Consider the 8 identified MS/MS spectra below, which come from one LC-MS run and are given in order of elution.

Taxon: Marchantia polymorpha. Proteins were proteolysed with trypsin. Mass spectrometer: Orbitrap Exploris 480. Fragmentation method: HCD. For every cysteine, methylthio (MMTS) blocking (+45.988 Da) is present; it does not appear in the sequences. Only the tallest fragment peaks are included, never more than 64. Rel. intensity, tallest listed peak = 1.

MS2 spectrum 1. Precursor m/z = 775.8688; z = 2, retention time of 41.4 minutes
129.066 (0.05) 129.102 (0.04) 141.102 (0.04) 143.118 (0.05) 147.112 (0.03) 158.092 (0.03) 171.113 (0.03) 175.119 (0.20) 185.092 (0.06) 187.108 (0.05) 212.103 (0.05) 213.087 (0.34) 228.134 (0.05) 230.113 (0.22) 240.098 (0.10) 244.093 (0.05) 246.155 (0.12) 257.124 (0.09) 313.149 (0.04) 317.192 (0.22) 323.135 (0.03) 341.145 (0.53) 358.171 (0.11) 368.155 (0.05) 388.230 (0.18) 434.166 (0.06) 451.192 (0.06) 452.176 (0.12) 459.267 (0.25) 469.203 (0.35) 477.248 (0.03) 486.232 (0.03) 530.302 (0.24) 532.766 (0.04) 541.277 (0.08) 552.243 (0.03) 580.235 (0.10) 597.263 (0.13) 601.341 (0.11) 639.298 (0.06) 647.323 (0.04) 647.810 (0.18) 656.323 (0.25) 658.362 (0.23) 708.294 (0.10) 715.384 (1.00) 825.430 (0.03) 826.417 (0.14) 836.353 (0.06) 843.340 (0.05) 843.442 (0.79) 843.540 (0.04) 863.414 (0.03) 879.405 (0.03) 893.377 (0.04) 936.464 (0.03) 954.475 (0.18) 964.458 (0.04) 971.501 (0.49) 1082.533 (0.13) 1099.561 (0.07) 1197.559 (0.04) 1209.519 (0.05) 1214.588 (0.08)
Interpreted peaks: 175.119 is y1 +R, 246.155 is y2 +A, 317.192 is y3 +A, 388.230 is y4 +A, 459.267 is y5 +A, 530.302 is y6 +A, 601.341 is y7 +A, 658.362 is y8 +G, 715.384 is y9 +G, 843.442 is y10 +Q, 971.501 is y11 +Q, 1099.561 is y12 +Q, 1214.588 is y13 +D, 656.323 is y14(2+) +P, 240.098 is b2 +[Gln->pyro-Glu]-QQ, 452.176 is b4 +PD, 580.235 is b5 +Q, 708.294 is b6 +Q, 836.353 is b7 +Q, 893.377 is b8 +G, 158.092 is y1-NH3, 826.417 is y10-NH3, 954.475 is y11-NH3, 1082.533 is y12-NH3, 1197.559 is y13-NH3, 647.323 is y14-H2O(2+), 647.810 is y14-NH3(2+), 434.166 is b4-H2O, 212.103 is a2, 552.243 is a5, 129.066 is internal GA, 185.092 is internal PD-CO, 213.087 is internal PD, 244.093 is internal DQ, 257.124 is internal QQ, 341.145 is internal QPD, 469.203 is internal QPDQ, 597.263 is internal PDQQQ
Hits:
* [Gln->pyro-Glu]-QQPDQQQGGAAAAAAR (0.99)
PTMs: cyclisation to pyroglutamate on the N-terminus; Monoisotopic mass: 1549.7233 Da; Precursor mass error: -0.2 ppm; Backbone bonds with an ion: 14 of 15; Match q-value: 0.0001

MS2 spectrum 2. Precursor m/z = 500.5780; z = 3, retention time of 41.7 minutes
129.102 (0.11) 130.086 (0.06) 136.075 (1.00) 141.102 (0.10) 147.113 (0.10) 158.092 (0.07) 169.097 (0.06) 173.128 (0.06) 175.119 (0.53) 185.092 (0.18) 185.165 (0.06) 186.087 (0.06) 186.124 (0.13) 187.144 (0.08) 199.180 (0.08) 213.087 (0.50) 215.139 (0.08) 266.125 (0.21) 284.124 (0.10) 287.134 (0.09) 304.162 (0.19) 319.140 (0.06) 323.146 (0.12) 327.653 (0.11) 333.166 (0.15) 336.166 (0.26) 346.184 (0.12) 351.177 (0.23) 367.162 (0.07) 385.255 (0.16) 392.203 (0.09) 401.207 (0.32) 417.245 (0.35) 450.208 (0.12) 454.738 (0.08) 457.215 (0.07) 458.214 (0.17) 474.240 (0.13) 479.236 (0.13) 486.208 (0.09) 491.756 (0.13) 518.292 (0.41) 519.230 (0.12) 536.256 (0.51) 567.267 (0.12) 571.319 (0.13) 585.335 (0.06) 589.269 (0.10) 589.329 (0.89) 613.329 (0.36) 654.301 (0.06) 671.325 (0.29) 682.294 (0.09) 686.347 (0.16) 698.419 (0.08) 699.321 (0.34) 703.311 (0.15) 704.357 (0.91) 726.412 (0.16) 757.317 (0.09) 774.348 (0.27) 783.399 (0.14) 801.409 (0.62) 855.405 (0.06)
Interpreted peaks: 175.119 is y1 +R, 304.162 is y2 +E, 417.245 is y3 +L, 518.292 is y4 +T, 589.329 is y5 +A, 704.357 is y6 +D, 801.409 is y7 +P, 401.207 is y7(2+), 351.177 is b3 +NVH, 479.236 is b4 +Q, 536.256 is b5 +G, 699.321 is b6 +Y, 158.092 is y1-NH3, 287.134 is y2-NH3, 571.319 is y5-H2O, 686.347 is y6-H2O, 783.399 is y7-H2O, 392.203 is y7-H2O(2+), 333.166 is b3-H2O, 519.230 is b5-NH3, 682.294 is b6-NH3, 654.301 is b12-H2O(2+), 186.124 is a2, 671.325 is a6, 185.092 is internal PD-CO, 186.087 is internal QG, 187.144 is internal TL-CO, 213.087 is internal PD, 215.139 is internal TL, 266.125 is internal HQ, 284.124 is internal PDA, 323.146 is internal HQG, 486.208 is internal HQGY, 136.075 is Imm-Y
Hits:
* NVHQGYPDATLER (0.99)
PTMs: none; Monoisotopic mass: 1498.7165 Da; Precursor mass error: -2.9 ppm; Backbone bonds with an ion: 10 of 12; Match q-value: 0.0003

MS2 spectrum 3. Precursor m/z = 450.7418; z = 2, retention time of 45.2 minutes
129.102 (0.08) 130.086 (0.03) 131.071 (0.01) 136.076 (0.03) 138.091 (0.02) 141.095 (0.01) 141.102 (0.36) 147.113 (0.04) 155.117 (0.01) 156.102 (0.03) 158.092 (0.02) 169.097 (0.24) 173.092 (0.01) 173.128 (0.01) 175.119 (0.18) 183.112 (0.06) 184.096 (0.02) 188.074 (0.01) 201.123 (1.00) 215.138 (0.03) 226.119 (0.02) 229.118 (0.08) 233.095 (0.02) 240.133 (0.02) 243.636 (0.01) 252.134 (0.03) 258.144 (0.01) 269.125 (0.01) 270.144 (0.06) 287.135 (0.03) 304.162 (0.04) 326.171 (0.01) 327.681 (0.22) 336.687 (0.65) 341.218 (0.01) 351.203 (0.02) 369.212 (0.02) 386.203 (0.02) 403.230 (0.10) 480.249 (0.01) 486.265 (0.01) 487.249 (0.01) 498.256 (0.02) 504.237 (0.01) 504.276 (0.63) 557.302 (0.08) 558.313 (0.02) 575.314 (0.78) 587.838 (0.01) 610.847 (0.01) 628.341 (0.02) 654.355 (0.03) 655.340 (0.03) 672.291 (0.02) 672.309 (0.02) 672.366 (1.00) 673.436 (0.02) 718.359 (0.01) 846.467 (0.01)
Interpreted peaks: 175.119 is y1 +R, 304.162 is y2 +E, 403.230 is y3 +V, 504.276 is y4 +T, 575.314 is y5 +A, 672.366 is y6 +P, 336.687 is y6(2+), 229.118 is b2 +DL, 326.171 is b3 +P, 498.256 is b5 +AT, 158.092 is y1-NH3, 287.135 is y2-NH3, 386.203 is y3-NH3, 486.265 is y4-H2O, 487.249 is y4-NH3, 243.636 is y4-H2O(2+), 557.302 is y5-H2O, 654.355 is y6-H2O, 655.340 is y6-NH3, 327.681 is y6-H2O(2+), 480.249 is b5-H2O, 201.123 is a2, 141.102 is internal PA-CO, 169.097 is internal PA, 173.092 is internal AT, 252.134 is internal PAT-H2O, 270.144 is internal PAT, 369.212 is internal PATV
Hits:
* DLPATVER (0.99)
PTMs: none; Monoisotopic mass: 899.4712 Da; Precursor mass error: -2.4 ppm; Backbone bonds with an ion: 6 of 7; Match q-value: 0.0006

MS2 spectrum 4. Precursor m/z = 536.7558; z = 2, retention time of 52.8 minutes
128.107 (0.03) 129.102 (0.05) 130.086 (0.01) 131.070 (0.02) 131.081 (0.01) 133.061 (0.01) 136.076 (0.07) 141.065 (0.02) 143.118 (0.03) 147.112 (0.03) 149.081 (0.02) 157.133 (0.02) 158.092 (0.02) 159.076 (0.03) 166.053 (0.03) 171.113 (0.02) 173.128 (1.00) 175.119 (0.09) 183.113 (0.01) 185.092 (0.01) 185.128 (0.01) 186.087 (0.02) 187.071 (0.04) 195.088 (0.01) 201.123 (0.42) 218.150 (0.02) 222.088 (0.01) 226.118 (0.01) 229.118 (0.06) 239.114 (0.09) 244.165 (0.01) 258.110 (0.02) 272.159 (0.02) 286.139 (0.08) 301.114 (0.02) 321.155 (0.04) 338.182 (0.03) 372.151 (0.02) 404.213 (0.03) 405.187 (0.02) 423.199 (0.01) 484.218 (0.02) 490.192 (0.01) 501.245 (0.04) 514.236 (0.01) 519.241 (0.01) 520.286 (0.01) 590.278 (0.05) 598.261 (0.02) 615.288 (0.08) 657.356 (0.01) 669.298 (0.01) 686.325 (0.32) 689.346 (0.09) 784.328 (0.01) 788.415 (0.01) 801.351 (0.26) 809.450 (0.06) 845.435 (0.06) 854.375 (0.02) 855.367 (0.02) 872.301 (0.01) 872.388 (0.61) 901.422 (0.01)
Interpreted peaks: 175.119 is y1 +R, 338.182 is y2 +Y, 501.245 is y3 +Y, 615.288 is y4 +N, 686.325 is y5 +A, 801.351 is y6 +D, 872.388 is y7 +A, 201.123 is b2 +SL, 272.159 is b3 +A, 158.092 is y1-NH3, 321.155 is y2-NH3, 484.218 is y3-NH3, 598.261 is y4-NH3, 669.298 is y5-NH3, 784.328 is y6-NH3, 854.375 is y7-H2O, 855.367 is y7-NH3, 183.113 is b2-H2O, 173.128 is a2, 244.165 is a3, 157.133 is internal LA-CO, 159.076 is internal AD-CO, 185.128 is internal LA, 186.087 is internal AN, 187.071 is internal AD, 258.110 is internal ADA, 301.114 is internal DAN, 372.151 is internal ADAN, 136.076 is Imm-Y
Hits:
* SLADANYYR (0.99)
PTMs: none; Monoisotopic mass: 1071.4985 Da; Precursor mass error: -1.4 ppm; Backbone bonds with an ion: 7 of 8; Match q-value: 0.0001

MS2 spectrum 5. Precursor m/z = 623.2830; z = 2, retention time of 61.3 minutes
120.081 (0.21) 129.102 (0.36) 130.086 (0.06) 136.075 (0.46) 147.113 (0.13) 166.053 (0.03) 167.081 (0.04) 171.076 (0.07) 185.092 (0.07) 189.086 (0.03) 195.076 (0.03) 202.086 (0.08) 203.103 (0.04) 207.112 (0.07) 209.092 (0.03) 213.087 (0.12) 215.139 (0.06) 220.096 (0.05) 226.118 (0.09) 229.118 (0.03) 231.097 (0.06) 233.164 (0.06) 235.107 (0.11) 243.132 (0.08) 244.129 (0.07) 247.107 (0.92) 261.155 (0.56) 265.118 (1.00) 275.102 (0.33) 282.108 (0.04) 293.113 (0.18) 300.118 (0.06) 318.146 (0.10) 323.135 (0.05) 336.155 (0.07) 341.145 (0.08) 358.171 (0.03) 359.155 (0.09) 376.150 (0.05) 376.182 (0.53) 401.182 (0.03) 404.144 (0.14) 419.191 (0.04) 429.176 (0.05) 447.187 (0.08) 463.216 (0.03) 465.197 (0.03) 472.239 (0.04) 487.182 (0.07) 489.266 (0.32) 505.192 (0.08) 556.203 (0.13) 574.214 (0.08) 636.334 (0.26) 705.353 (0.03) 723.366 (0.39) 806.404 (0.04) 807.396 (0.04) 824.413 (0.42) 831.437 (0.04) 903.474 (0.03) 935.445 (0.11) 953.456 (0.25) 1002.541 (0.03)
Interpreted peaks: 147.113 is y1 +K, 261.155 is y2 +N, 376.182 is y3 +D, 489.266 is y4 +I, 636.334 is y5 +F, 723.366 is y6 +S, 824.413 is y7 +T, 953.456 is y8 +E, 293.113 is b2 +EY, 129.102 is y1-H2O, 130.086 is y1-NH3, 244.129 is y2-NH3, 358.171 is y3-H2O, 359.155 is y3-NH3, 472.239 is y4-NH3, 705.353 is y6-H2O, 806.404 is y7-H2O, 935.445 is y8-H2O, 275.102 is b2-H2O, 404.144 is b3-H2O, 505.192 is b4-H2O, 265.118 is a2, 171.076 is internal TS-H2O, 189.086 is internal TS, 203.103 is internal ET-CO, 207.112 is internal SF-CO, 213.087 is internal ET-H2O, 229.118 is internal ID, 231.097 is internal ET, 235.107 is internal SF, 318.146 is internal TSF-H2O, 336.155 is internal TSF, 463.216 is internal SFID, 465.197 is internal ETSF, 120.081 is Imm-F, 136.075 is Imm-Y
Hits:
* EYETSFIDNK (0.99)
PTMs: none; Monoisotopic mass: 1244.5561 Da; Precursor mass error: -3.7 ppm; Backbone bonds with an ion: 8 of 9; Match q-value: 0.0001

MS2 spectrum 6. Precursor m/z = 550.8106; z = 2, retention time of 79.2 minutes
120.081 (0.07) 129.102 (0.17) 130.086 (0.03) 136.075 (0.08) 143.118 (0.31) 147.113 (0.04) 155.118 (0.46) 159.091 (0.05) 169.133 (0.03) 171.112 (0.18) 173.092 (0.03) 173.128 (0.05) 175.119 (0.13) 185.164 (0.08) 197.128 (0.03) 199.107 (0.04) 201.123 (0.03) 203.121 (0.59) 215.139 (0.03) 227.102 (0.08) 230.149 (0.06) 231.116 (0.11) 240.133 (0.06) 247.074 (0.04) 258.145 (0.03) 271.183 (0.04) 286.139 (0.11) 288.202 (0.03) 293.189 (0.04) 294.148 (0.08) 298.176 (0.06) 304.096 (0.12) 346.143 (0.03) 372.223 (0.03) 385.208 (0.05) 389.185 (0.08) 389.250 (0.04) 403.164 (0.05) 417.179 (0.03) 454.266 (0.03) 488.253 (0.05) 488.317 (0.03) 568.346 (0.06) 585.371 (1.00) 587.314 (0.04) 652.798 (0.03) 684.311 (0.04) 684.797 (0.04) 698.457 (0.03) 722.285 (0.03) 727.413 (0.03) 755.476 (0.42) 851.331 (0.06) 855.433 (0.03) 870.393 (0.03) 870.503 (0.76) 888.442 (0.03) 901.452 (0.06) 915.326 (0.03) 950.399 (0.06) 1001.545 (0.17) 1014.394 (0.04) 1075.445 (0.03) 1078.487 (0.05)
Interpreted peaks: 175.119 is y1 +R, 288.202 is y2 +I, 389.250 is y3 +T, 488.317 is y4 +V, 585.371 is y5 +P, 293.189 is y5(2+), 698.457 is y6 +L, 755.476 is y7 +G, 870.503 is y8 +D, 1001.545 is y9 +M, 231.116 is b2 +VM, 346.143 is b3 +D, 403.164 is b4 +G, 372.223 is y3-NH3, 568.346 is y5-NH3, 203.121 is a2, 143.118 is internal GL-CO, 169.133 is internal PV-CO, 171.112 is internal GL, 173.128 is internal VT-CO, 197.128 is internal PV, 201.123 is internal VT, 215.139 is internal TI, 247.074 is internal MD, 286.139 is internal DGL, 298.176 is internal PVT, 304.096 is internal MDG, 417.179 is internal MDGL
Hits:
* VMDGLPVTIR (0.99)
PTMs: none; Monoisotopic mass: 1099.6060 Da; Precursor mass error: +0.6 ppm; Backbone bonds with an ion: 9 of 9; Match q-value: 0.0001

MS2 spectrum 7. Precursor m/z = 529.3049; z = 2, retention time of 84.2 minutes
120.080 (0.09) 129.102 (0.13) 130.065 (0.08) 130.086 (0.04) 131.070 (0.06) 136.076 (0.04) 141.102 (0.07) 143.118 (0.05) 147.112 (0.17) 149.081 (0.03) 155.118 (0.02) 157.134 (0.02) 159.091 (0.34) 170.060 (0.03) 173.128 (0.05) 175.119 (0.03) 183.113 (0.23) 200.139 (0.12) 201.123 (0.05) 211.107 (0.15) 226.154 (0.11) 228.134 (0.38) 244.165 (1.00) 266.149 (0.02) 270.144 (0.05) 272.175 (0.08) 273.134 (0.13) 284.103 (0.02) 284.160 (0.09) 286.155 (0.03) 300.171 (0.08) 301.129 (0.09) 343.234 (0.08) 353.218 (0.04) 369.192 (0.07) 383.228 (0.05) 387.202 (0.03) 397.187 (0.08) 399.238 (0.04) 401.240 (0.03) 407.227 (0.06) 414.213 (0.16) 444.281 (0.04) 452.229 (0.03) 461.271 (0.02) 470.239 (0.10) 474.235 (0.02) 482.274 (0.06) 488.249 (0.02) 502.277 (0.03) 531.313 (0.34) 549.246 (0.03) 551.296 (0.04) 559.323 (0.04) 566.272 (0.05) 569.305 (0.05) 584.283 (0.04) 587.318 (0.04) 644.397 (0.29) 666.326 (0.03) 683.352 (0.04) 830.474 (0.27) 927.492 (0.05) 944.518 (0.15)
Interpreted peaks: 147.112 is y1 +K, 244.165 is y2 +P, 343.234 is y3 +V, 444.281 is y4 +T, 531.313 is y5 +S, 644.397 is y6 +L, 830.474 is y7 +W, 944.518 is y8 +N, 228.134 is b2 +IN, 414.213 is b3 +W, 129.102 is y1-H2O, 130.086 is y1-NH3, 226.154 is y2-H2O, 407.227 is y7-NH3(2+), 927.492 is y8-NH3, 211.107 is b2-NH3, 397.187 is b3-NH3, 200.139 is a2, 173.128 is internal LS-CO, 183.113 is internal LS-H2O, 201.123 is internal LS, 272.175 is internal WL-CO, 273.134 is internal NW-CO, 300.171 is internal WL, 301.129 is internal NW, 369.192 is internal WLS-H2O, 387.202 is internal WLS, 401.240 is internal LSTV, 488.249 is internal WLST, 159.091 is Imm-W
Hits:
* INWLSTVPK (0.99)
PTMs: none; Monoisotopic mass: 1056.5968 Da; Precursor mass error: -1.4 ppm; Backbone bonds with an ion: 8 of 8; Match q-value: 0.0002

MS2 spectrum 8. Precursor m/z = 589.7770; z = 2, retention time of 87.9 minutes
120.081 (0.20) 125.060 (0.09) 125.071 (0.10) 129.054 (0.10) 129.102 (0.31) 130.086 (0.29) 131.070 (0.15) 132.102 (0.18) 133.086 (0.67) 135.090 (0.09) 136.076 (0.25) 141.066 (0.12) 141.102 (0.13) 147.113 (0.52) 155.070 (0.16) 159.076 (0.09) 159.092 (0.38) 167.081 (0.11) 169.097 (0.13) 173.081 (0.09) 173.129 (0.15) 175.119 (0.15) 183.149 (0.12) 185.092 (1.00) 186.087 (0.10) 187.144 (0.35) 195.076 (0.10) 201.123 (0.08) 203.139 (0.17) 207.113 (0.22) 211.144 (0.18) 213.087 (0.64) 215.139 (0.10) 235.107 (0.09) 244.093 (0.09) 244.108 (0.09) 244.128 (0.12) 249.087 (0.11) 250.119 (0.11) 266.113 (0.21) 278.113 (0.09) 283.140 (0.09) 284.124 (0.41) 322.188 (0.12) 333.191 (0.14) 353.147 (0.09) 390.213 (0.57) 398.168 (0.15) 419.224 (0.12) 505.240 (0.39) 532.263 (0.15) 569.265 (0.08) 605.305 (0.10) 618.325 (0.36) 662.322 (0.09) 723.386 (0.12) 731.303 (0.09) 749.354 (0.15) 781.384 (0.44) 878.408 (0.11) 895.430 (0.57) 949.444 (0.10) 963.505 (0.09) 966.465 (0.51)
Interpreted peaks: 147.113 is y1 +K, 333.191 is y2 +W, 390.213 is y3 +G, 505.240 is y4 +D, 618.325 is y5 +L, 781.384 is y6 +Y, 895.430 is y7 +N, 966.465 is y8 +A, 532.263 is y9(2+) +P, 213.087 is b2 +DP, 284.124 is b3 +A, 398.168 is b4 +N, 129.102 is y1-H2O, 130.086 is y1-NH3, 878.408 is y7-NH3, 949.444 is y8-NH3, 195.076 is b2-H2O, 266.113 is b3-H2O, 185.092 is a2, 141.102 is internal PA-CO, 169.097 is internal PA, 186.087 is internal AN, 244.108 is internal GW, 250.119 is internal NY-CO, 278.113 is internal NY, 283.140 is internal PAN, 136.076 is Imm-Y, 159.092 is Imm-W
Hits:
* DPANYLDGWK (0.99)
PTMs: none; Monoisotopic mass: 1177.5404 Da; Precursor mass error: -0.8 ppm; Backbone bonds with an ion: 9 of 9; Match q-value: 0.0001